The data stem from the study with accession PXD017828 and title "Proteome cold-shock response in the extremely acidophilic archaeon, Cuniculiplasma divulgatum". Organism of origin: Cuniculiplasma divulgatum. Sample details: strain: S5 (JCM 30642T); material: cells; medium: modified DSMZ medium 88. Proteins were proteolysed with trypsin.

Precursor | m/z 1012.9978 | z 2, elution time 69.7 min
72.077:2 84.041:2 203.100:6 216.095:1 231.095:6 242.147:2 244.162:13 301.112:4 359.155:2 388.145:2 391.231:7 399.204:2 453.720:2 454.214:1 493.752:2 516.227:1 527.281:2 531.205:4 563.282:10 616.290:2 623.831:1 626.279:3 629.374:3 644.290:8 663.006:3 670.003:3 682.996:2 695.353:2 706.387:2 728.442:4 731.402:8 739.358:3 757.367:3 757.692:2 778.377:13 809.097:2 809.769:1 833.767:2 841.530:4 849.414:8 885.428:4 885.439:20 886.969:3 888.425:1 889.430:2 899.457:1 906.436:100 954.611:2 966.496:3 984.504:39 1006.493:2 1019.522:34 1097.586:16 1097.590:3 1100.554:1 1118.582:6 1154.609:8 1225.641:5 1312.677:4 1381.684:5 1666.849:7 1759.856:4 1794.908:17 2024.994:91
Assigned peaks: no assignments
Proposed peptide: unknown
Observed mass: 2023.981 Da